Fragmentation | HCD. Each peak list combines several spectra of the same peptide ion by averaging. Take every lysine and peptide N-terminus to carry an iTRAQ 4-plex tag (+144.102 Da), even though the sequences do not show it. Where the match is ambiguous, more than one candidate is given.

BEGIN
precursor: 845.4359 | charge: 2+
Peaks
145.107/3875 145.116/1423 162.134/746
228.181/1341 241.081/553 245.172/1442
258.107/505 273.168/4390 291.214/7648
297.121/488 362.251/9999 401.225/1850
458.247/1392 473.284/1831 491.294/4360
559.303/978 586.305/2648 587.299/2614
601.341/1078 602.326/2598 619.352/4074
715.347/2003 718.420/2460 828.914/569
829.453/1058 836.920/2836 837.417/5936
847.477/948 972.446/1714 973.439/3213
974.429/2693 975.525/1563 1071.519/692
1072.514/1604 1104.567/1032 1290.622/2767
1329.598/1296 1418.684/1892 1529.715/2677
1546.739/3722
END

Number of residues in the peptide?
The peptide is 12 residues long.

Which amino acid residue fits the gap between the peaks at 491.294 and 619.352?
The step is 128.058; glutamine (Q) has residue mass 128.059 and matches it.

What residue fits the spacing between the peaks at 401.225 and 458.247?
The peaks are 57.022 apart, matching glycine (G) with residue mass 57.021.

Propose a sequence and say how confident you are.
QQGQEEQVQEAK
Posterior probability: 99%
Other candidates: none

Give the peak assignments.
m/z 362.251: y2
m/z 291.214: y1
m/z 273.168: b1
m/z 491.294: y3
m/z 619.352: y4
m/z 145.107: tag ion
m/z 836.920: precursor-NH3^2+
m/z 586.305: b4
m/z 602.326: y4-NH3
m/z 718.420: y5
m/z 715.347: b5
m/z 401.225: b2
m/z 473.284: y3-H2O
m/z 972.446: b7
m/z 975.525: y7
m/z 245.172: a1
m/z 458.247: b3
m/z 601.341: y4-H2O
m/z 829.453: y6-NH3
m/z 1104.567: y8
m/z 1071.519: b8
m/z 258.107: internal QE

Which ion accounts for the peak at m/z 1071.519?
At m/z 1071.519: b8, corresponding to the first 8 residues (QQGQEEQV), charge 1+.

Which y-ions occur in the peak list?
y1, y2, y3, y4, y5, y7 and y8.

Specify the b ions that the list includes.
b1, b2, b3, b4, b5, b7 and b8.